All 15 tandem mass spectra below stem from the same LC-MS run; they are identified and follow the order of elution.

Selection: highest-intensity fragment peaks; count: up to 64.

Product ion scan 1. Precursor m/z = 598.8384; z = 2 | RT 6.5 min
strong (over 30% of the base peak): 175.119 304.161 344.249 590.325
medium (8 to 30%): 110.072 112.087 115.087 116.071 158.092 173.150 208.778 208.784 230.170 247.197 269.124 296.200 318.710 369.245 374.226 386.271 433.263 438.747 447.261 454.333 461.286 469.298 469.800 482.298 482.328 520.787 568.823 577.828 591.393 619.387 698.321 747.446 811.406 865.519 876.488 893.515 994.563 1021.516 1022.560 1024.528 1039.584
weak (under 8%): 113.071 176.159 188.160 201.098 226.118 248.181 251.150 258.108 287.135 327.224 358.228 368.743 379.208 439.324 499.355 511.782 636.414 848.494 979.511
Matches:
- (tmt)-RLHQEER | 99%
Bond coverage: 5 of 6; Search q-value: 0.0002; Residues whose order the peaks leave open: Q4-E5
Assignments: 110.072 (imm(H)); 112.087 (imm(R-NH3)); 158.092 (y1-NH3); 175.119 (y1); 230.170 (tag ion); 251.150 (int(LH)); 258.108 (int(QE)); 287.135 (y2-NH3); 304.161 (y2); 374.226 (b4-NH3 2+); 379.208 (int(LHQ)); 386.271 (b1); 438.747 (b5-NH3 2+); 447.261 (b5 2+); 482.328 (b2-NH3); 499.355 (b2); 511.782 (b6 2+); 590.325 (precursor-NH3 2+); 619.387 (b3-NH3); 636.414 (b3); 698.321 (y5); 747.446 (b4-NH3); 811.406 (y6); 865.519 (a5); 876.488 (b5-NH3); 893.515 (b5); 994.563 (a6); 1022.560 (b6)

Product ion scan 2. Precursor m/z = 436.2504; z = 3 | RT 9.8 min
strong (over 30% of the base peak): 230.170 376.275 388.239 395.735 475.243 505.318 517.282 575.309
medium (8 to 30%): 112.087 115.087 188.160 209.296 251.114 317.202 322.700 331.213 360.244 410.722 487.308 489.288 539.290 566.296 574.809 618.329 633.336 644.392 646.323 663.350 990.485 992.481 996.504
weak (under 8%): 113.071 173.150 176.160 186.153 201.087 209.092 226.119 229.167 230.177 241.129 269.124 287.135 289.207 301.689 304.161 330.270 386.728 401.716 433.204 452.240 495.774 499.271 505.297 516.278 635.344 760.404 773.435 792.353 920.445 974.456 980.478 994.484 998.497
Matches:
- (tmt)-SAEEREK(tmt) | 99%
Bond coverage: 6 of 6; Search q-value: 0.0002; Residues whose order the peaks leave open: none
Assignments: 112.087 (imm(R-NH3)); 201.087 (int(AE)); 230.170 (tag ion); 289.207 (a1); 317.202 (b1); 322.700 (y3-NH3 2+); 331.213 (y3 2+); 360.244 (a2); 376.275 (y1); 386.728 (y4-H2O 2+); 388.239 (b2); 395.735 (y4 2+); 401.716 (b5 2+); 487.308 (y2-H2O); 489.288 (a3); 495.774 (y6 2+); 499.271 (b3-H2O); 505.318 (y2); 517.282 (b3); 618.329 (a4); 644.392 (y3-NH3); 646.323 (b4); 773.435 (y4-NH3)

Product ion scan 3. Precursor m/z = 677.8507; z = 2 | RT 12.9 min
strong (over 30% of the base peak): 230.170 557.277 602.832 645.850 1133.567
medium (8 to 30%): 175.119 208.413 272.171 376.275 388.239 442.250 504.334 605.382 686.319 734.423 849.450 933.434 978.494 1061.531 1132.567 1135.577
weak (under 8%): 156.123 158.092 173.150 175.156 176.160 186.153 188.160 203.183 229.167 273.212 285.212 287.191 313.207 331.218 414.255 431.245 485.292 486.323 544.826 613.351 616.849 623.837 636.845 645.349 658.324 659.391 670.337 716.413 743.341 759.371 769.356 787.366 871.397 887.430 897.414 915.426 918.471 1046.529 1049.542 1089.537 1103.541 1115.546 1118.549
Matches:
- (tmt)-M(ox)EDETQK(tmt) | 90%
Bond coverage: 6 of 6; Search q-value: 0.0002; Residues whose order the peaks leave open: none
Assignments: 230.170 (tag ion); 376.275 (y1); 442.250 (b2-CH4SO); 486.323 (y2-H2O); 504.334 (y2); 557.277 (b3-CH4SO); 605.382 (y3); 645.850 (precursor-CH4SO 2+); 686.319 (b4-CH4SO); 716.413 (y4-H2O); 734.423 (y4); 787.366 (b5-CH4SO); 849.450 (y5); 915.426 (b6-CH4SO); 978.494 (y6)

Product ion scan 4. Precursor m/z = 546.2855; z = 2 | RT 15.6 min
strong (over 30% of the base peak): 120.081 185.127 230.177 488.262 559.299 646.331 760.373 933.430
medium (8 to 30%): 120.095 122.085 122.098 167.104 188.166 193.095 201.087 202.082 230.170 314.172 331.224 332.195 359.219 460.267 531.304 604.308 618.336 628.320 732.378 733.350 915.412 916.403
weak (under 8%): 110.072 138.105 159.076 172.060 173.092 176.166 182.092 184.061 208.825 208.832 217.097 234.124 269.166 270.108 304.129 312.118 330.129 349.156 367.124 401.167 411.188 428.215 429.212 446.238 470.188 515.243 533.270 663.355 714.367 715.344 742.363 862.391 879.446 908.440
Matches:
- (tmt)-EEASDRR | 90%
Bond coverage: 5 of 6; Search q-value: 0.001; Residues whose order the peaks leave open: none
Assignments: 331.224 (y2); 359.219 (b1); 429.212 (y3-NH3); 460.267 (a2); 488.262 (b2); 531.304 (a3); 533.270 (y4); 559.299 (b3); 604.308 (y5); 618.336 (a4); 628.320 (b4-H2O); 646.331 (b4); 715.344 (y6-H2O); 733.350 (y6)

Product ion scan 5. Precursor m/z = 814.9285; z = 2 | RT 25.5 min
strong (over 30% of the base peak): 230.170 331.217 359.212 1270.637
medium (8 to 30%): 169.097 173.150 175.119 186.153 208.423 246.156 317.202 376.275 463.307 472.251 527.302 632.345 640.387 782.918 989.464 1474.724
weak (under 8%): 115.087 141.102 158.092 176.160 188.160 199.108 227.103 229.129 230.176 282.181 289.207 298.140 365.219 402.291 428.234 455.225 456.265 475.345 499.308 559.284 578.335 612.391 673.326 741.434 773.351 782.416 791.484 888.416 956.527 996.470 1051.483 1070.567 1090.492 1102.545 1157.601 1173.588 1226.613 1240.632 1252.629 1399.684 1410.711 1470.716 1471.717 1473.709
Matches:
- (tmt)-EPAITSQNSPEAR | 99%
Bond coverage: 10 of 12; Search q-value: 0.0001; Residues whose order the peaks leave open: S6-Q7, P10-E11
Assignments: 141.102 (int(PA-CO)); 158.092 (y1-NH3); 169.097 (int(PA)); 175.119 (y1); 199.108 (int(PE-CO)); 227.103 (int(PE)); 229.129 (y2-NH3); 230.170 (tag ion); 246.156 (y2); 282.181 (int(PAI)); 298.140 (int(PEA)); 331.217 (a1); 359.212 (b1); 455.225 (y4-NH3); 456.265 (b2); 472.251 (y4); 499.308 (a3); 527.302 (b3); 559.284 (y5); 612.391 (a4); 640.387 (b4); 673.326 (y6); 741.434 (b5); 888.416 (y8); 956.527 (b7); 989.464 (y9); 1070.567 (b8); 1102.545 (y10); 1157.601 (b9); 1173.588 (y11); 1252.629 (y12-H2O); 1270.637 (y12)

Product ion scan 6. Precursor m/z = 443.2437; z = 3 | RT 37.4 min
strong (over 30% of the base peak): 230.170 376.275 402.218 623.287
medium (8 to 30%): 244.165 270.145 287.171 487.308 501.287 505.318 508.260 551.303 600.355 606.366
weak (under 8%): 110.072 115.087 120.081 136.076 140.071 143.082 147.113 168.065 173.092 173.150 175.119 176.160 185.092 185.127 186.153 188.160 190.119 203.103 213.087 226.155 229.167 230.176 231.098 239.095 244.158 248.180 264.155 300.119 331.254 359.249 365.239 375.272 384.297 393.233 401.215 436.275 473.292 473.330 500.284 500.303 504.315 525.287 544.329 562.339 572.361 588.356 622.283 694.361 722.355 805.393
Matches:
- (tmt)-YDDVTEK(tmt) | 99%
Bond coverage: 6 of 6; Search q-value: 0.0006; Residues whose order the peaks leave open: none
Assignments: 136.076 (imm(Y)); 203.103 (int(TE-CO)); 213.087 (int(TE-H2O)); 230.170 (tag ion); 231.098 (int(TE)); 244.158 (y2-H2O 2+); 359.249 (y1-NH3); 365.239 (a1); 376.275 (y1); 393.233 (b1); 402.218 (y5-NH3 2+); 487.308 (y2-H2O); 505.318 (y2); 508.260 (b2); 588.356 (y3-H2O); 606.366 (y3); 623.287 (b3); 694.361 (a4); 722.355 (b4); 805.393 (b5-H2O)

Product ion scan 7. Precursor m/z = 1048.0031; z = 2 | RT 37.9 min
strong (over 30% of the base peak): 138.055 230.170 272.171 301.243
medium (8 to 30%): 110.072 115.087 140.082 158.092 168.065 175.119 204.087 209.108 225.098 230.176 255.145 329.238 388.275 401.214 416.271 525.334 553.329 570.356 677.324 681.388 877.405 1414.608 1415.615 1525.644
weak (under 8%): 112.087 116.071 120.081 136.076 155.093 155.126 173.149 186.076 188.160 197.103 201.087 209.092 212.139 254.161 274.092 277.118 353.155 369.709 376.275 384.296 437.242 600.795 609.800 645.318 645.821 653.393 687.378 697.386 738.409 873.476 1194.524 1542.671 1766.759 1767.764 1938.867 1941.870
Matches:
- (tmt)-VSHQGYSTEAEFEEPR | 99%
Bond coverage: 12 of 15; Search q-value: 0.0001; Residues whose order the peaks leave open: S7-E9, F12-E13
Assignments: 110.072 (imm(H)); 112.087 (imm(R-NH3)); 120.081 (imm(F)); 136.076 (imm(Y)); 158.092 (y1-NH3); 175.119 (y1); 197.103 (int(SH-CO)); 201.087 (int(EA)); 225.098 (int(SH)); 230.170 (tag ion); 254.161 (y2-H2O); 255.145 (y2-NH3); 272.171 (y2); 277.118 (int(EF)); 301.243 (a1); 329.238 (b1); 353.155 (int(SHQ)); 388.275 (a2); 401.214 (y3); 416.271 (b2); 525.334 (a3); 553.329 (b3); 600.795 (b9-H2O 2+); 609.800 (b9 2+); 645.318 (b10 2+); 645.821 (b10 2+ isotope); 653.393 (a4); 677.324 (y5); 681.388 (b4); 738.409 (b5); 877.405 (y7); 1194.524 (y10); 1414.608 (y12); 1415.615 (y12 isotope); 1525.644 (y13-NH3); 1542.671 (y13); 1766.759 (y15); 1767.764 (y15 isotope)

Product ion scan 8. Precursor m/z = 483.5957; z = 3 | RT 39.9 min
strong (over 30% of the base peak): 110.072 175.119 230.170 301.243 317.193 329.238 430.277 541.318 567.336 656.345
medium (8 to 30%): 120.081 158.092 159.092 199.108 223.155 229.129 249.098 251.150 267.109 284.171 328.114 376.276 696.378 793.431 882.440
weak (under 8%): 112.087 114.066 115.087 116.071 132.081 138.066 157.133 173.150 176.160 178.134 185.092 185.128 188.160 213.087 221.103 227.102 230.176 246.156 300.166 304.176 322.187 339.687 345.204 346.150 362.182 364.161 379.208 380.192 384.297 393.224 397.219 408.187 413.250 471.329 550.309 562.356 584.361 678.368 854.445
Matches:
- (tmt)-VPDDPEHLAAR | 99%
Bond coverage: 9 of 10; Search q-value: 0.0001; Residues whose order the peaks leave open: P2-D3
Assignments: 110.072 (imm(H)); 112.087 (imm(R-NH3)); 157.133 (int(LA-CO)); 158.092 (y1-NH3); 175.119 (y1); 185.092 (int(PD-CO)); 185.128 (int(LA)); 199.108 (int(PE-CO)); 213.087 (int(PD)); 223.155 (int(HL-CO)); 227.102 (int(PE)); 229.129 (y2-NH3); 230.170 (tag ion); 246.156 (y2); 249.098 (int(EH-H2O)); 251.150 (int(HL)); 267.109 (int(EH)); 284.171 (y5 2+); 300.166 (y3-NH3); 301.243 (a1); 317.193 (y3); 322.187 (int(HLA)); 328.114 (int(PDD)); 329.238 (b1); 339.687 (y6-H2O 2+); 346.150 (int(PEH-H2O)); 362.182 (int(EHL-H2O)); 364.161 (int(PEH)); 380.192 (int(EHL)); 393.224 (int(HLAA)); 397.219 (y7 2+); 413.250 (y4-NH3); 430.277 (y4); 541.318 (b3); 550.309 (y5-NH3); 567.336 (y5); 656.345 (b4); 678.368 (y6-H2O); 696.378 (y6); 793.431 (y7); 854.445 (a6); 882.440 (b6)

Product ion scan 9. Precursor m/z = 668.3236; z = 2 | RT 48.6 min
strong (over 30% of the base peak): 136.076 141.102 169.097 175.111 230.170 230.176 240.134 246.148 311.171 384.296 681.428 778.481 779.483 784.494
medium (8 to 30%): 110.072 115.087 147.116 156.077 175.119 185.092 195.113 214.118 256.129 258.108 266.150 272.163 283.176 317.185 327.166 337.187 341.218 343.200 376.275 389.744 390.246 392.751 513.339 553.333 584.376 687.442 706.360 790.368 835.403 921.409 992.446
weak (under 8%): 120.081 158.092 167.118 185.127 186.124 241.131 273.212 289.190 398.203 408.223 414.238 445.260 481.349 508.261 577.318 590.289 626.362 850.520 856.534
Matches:
- (tmt)-AFEEEYYR | 90%
Bond coverage: 4 of 7; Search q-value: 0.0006; Residues whose order the peaks leave open: A1-E3
Assignments: 120.081 (imm(F)); 136.076 (imm(Y)); 158.092 (y1-NH3); 175.119 (y1); 230.170 (tag ion); 273.212 (a1); 577.318 (b3); 706.360 (b4); 835.403 (b5)

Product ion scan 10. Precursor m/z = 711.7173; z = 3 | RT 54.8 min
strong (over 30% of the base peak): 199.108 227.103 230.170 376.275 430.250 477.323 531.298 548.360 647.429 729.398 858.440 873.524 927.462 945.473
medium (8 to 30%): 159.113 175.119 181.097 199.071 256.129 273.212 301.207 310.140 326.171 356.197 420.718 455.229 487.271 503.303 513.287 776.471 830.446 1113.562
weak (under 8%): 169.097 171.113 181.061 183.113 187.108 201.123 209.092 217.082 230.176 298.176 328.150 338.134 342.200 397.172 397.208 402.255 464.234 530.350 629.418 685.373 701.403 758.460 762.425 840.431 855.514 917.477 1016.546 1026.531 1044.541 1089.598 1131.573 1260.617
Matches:
- (tmt)-AETPTESVSEPEVATK(tmt) | 99%
Bond coverage: 14 of 15; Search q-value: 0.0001; Residues whose order the peaks leave open: P4-T5
Assignments: 159.113 (int(SV-CO)); 169.097 (int(SV-H2O)); 171.113 (int(VA)); 181.097 (int(TP-H2O)); 187.108 (int(SV)); 199.071 (int(ES-H2O)); 199.108 (int(TP)); 209.092 (int(EP-H2O)); 217.082 (int(ES)); 227.103 (int(EP)); 230.170 (tag ion); 273.212 (a1); 301.207 (b1); 310.140 (int(ETP-H2O)); 326.171 (int(PEV)); 328.150 (int(ETP)); 376.275 (y1); 397.208 (int(PEVA)); 402.255 (a2); 430.250 (b2); 477.323 (y2); 503.303 (a3); 513.287 (b3-H2O); 530.350 (y3-H2O); 531.298 (b3); 548.360 (y3); 629.418 (y4-H2O); 647.429 (y4); 701.403 (a5); 729.398 (b5); 758.460 (y5-H2O); 776.471 (y5); 830.446 (a6); 840.431 (b6-H2O); 855.514 (y6-H2O); 858.440 (b6); 873.524 (y6); 917.477 (a7); 927.462 (b7-H2O); 945.473 (b7); 1016.546 (a8); 1026.531 (b8-H2O); 1044.541 (b8); 1089.598 (y8); 1113.562 (b9-H2O); 1131.573 (b9); 1260.617 (b10)

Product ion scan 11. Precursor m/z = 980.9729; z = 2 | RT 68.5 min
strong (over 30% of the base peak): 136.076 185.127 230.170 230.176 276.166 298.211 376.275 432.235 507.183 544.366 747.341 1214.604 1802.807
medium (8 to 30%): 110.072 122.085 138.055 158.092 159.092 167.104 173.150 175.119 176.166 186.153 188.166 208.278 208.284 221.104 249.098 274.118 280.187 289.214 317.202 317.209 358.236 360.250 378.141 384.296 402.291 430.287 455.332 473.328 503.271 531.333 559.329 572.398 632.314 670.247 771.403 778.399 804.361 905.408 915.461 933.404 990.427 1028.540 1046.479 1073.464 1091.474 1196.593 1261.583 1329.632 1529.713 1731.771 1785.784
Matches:
- (tmt)-SIEPGSDYYELSDTR | 90%
Bond coverage: 6 of 14; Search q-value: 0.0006; Residues whose order the peaks leave open: P4-D7, Y8-D13
Assignments: 136.076 (imm(Y)); 158.092 (y1-NH3); 175.119 (y1); 230.170 (tag ion); 276.166 (y2); 317.202 (b1); 402.291 (a2); 430.287 (b2); 531.333 (a3); 559.329 (b3); 915.461 (b7); 1046.479 (y8)

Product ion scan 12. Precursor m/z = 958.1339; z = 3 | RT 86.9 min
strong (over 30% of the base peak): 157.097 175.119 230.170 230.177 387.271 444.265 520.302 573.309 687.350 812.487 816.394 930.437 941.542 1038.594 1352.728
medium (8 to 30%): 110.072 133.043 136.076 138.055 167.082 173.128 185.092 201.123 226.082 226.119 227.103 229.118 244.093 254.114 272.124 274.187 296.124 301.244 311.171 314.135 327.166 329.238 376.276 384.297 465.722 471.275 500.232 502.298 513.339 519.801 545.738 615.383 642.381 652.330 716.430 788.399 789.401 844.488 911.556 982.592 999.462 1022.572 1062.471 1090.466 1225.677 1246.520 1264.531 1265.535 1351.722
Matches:
- (tmt)-VDENENC(cam)SSLGSPSEPPQTLDLVR | 99%
Bond coverage: 18 of 23; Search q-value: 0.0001; Residues whose order the peaks leave open: L10-S12, P13-E15
Assignments: 133.043 (imm(C(cam))); 157.097 (int(SP-CO)); 167.082 (int(SP-H2O)); 173.128 (int(SL-CO)); 175.119 (y1); 185.092 (int(SP)); 201.123 (int(SL)); 226.082 (int(EN-H2O)); 226.119 (int(PQ)); 227.103 (int(EP)); 229.118 (int(LD)); 230.170 (tag ion); 244.093 (int(EN)); 254.114 (int(SPS-H2O)); 272.124 (int(SPS)); 274.187 (y2); 296.124 (int(PSE-H2O)); 301.244 (a1); 314.135 (int(PSE)); 327.166 (int(PQT)); 329.238 (b1); 387.271 (y3); 444.265 (b2); 471.275 (y8 2+); 502.298 (y4); 519.801 (y9 2+); 520.302 (y9 2+ isotope); 573.309 (b3); 615.383 (y5); 652.330 (int(PPQTLD)); 687.350 (b4); 716.430 (y6); 788.399 (a5); 789.401 (a5 isotope); 816.394 (b5); 844.488 (y7); 930.437 (b6); 941.542 (y8); 1038.594 (y9); 1062.471 (a7); 1090.466 (b7); 1246.520 (b9-H2O); 1264.531 (b9); 1265.535 (b9 isotope); 1351.722 (y12); 1352.728 (y12 isotope)

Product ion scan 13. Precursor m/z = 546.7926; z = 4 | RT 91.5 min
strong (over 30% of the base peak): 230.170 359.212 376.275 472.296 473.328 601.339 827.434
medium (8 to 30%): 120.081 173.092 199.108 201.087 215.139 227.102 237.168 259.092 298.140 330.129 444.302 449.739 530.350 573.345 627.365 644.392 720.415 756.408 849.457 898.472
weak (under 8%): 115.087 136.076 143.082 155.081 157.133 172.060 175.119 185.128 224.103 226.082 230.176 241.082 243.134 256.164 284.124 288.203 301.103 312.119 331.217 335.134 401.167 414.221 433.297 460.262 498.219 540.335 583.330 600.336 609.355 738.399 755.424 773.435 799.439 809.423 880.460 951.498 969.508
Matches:
- (tmt)-ELEPEAAEEALENGPK(tmt) | 99%
Bond coverage: 11 of 15; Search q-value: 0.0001; Residues whose order the peaks leave open: P4-E5, E8-L11
Assignments: 115.087 (int(AA-CO)); 143.082 (int(AA)); 155.081 (int(GP)); 157.133 (int(AL-CO)); 173.092 (int(EA-CO)); 185.128 (int(AL)); 199.108 (int(EP-CO)); 201.087 (int(EA)); 215.139 (int(LE-CO)); 227.102 (int(EP)); 230.170 (tag ion); 237.168 (y2 2+); 241.082 (int(EE-H2O)); 243.134 (int(LE)); 259.092 (int(EE)); 298.140 (int(PEA)); 312.119 (int(AEE-H2O)); 330.129 (int(AEE)); 331.217 (a1); 359.212 (b1); 376.275 (y1); 401.167 (int(EAAE)); 444.302 (a2); 472.296 (b2); 473.328 (y2); 498.219 (int(PEAAE)); 530.350 (y3); 573.345 (a3); 583.330 (b3-H2O); 601.339 (b3); 627.365 (y4-NH3); 644.392 (y4); 755.424 (y5-H2O); 756.408 (y5-NH3); 773.435 (y5); 799.439 (a5); 809.423 (b5-H2O); 827.434 (b5); 880.460 (b6-H2O); 898.472 (b6); 951.498 (b7-H2O); 969.508 (b7)

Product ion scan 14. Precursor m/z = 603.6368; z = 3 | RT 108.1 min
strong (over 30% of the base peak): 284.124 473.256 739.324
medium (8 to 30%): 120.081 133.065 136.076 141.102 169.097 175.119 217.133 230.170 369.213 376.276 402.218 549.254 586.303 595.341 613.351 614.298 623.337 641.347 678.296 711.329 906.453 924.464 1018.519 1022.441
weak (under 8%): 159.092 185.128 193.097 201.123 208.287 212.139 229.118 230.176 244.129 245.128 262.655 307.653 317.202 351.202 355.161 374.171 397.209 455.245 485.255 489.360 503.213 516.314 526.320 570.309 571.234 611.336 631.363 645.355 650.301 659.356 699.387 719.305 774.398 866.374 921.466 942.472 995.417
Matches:
- (tmt)-GDM(ox)EIPFEEVLER | 90%
Bond coverage: 9 of 12; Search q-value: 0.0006; Residues whose order the peaks leave open: G1-D2, V10-E12
Assignments: 120.081 (imm(F)); 175.119 (y1); 230.170 (tag ion); 402.218 (b2); 485.255 (b3-CH4SO); 516.314 (y4); 549.254 (b3); 614.298 (b4-CH4SO); 645.355 (y5); 650.301 (a4); 678.296 (b4); 774.398 (y6); 921.466 (y7); 1018.519 (y8)

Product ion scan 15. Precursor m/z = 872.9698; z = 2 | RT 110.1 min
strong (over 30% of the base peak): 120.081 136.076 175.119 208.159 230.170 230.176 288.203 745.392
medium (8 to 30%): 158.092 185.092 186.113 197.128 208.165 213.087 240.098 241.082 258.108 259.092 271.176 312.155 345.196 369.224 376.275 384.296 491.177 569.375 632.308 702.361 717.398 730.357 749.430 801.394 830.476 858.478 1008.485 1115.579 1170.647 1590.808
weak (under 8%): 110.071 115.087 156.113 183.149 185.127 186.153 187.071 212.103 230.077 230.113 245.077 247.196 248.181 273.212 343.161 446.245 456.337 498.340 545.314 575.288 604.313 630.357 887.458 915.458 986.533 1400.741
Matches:
- (tmt)-DTEGLIQEINDLR | 99%
Bond coverage: 10 of 12; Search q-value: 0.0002; Residues whose order the peaks leave open: I9-D11
Assignments: 158.092 (y1-NH3); 175.119 (y1); 230.170 (tag ion); 271.176 (y2-NH3); 288.203 (y2); 343.161 (int(IND)); 345.196 (b1); 446.245 (b2); 575.288 (b3); 604.313 (a4); 630.357 (y5); 632.308 (b4); 717.398 (a5); 745.392 (b5); 830.476 (a6); 858.478 (b6); 887.458 (y7); 986.533 (b7); 1115.579 (b8); 1170.647 (y10); 1400.741 (y12)

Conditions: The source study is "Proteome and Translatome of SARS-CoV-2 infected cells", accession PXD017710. Species sampled: Homo sapiens. Experimental condition: run type: fraction series; material: cells; fraction: 1. The peptides result from digestion with trypsin. Acquisition details: instrument Q Exactive HF, fragmentation HCD.